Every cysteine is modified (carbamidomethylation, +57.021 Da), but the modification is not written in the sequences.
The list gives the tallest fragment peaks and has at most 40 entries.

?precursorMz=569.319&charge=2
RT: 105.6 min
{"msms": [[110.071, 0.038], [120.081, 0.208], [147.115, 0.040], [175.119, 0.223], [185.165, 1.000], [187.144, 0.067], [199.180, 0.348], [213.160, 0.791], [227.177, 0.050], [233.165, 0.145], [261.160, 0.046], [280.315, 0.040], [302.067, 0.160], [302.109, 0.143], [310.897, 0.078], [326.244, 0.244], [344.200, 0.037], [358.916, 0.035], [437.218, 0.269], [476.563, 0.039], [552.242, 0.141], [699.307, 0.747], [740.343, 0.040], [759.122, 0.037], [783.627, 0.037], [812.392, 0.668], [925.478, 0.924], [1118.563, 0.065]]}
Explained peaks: 175.119 y1 +R, 437.218 y3 +FD, 552.242 y4 +D, 699.307 y5 +F, 812.392 y6 +L, 925.478 y7 +I, 213.160 b2 +IV, 326.244 b3 +I, 185.165 a2, 199.180 int. IL-CO, 227.177 int. IL, 233.165 int. LF-CO, 261.160 int. LF, 120.081 immonium F
Suggested sequence: IVILFDFDR
How sure: almost certain
PTMs: none; Formula: C55H84N12O14; Calculated mass: 1136.6230 Da; Cleavages seen: 6 of 8; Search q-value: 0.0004; Neutral mass: 1136.623 Da; Order not fixed by the main ion series: I1-V2, F7-D8

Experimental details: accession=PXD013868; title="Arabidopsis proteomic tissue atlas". The material is from Arabidopsis thaliana. Sample details: strain: Columbia-0; genotype: wild type. Peptides were produced with trypsin as the protease. Fragmentation: HCD; instrument: Q Exactive HF.